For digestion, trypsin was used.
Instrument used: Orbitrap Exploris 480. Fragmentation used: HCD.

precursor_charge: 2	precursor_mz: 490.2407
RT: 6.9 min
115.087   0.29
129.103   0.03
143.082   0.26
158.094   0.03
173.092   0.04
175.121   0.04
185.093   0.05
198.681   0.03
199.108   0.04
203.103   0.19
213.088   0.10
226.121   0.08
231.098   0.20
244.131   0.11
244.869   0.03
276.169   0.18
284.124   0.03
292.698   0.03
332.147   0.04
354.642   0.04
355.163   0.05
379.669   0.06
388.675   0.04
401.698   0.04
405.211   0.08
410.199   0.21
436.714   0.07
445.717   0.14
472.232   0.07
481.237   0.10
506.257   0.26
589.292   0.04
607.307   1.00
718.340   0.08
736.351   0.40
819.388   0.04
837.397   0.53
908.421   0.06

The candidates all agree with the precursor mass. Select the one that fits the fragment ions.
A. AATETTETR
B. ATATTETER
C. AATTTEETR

A fits best.

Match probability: 99%
Explained peaks: 607.307 [y5], 837.397 [y7], 736.351 [y6], 115.087 [a2], 143.082 [b2], 506.257 [y4], 410.199 [y7-H2O++], 231.098 [int TE], 203.103 [int TT], 276.169 [y2], 445.717 [y8-H2O++], 244.131 [b3], 481.237 [precursor-H2O++], 213.088 [int TE-H2O], 718.340 [y6-H2O], 405.211 [y3], 226.121 [b3-H2O], 908.421 [y8], 185.093 [int TT-H2O], 355.163 [b4-H2O], 332.147 [int TET], 173.092 [int AT], 589.292 [y5-H2O], 819.388 [y7-H2O], 175.121 [y1], 158.094 [y1-NH3]